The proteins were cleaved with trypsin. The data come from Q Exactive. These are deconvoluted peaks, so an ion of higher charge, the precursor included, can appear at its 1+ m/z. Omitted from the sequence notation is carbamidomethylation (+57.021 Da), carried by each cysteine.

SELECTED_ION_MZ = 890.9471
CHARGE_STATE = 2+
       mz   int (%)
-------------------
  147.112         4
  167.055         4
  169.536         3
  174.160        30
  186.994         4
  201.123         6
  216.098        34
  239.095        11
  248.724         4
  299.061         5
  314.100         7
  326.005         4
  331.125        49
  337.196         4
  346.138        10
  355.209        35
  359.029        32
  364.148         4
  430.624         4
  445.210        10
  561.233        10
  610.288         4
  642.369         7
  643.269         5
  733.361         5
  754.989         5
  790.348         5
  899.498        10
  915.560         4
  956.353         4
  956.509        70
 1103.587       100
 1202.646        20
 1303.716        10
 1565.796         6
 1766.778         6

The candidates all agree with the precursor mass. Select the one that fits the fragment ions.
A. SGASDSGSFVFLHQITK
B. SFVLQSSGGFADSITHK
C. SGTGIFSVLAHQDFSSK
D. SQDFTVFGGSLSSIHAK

Selected: D, SQDFTVFGGSLSSIHAK. The b and y ions that match come to 3 for A, 1 for B, 1 for C and 11 for D.

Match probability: 99%
Ions assigned:
y1: 147.112
y2-NH3: 201.123
b2: 216.098
b3-NH3: 314.100
b3: 331.125
y3-H2O: 337.196
int(DFT-H2O): 346.138
y3: 355.209
int(DFT): 364.148
b5-H2O: 561.233
y6: 642.369
y9: 899.498
y10: 956.509
y11: 1103.587
y12: 1202.646
y13: 1303.716
y15: 1565.796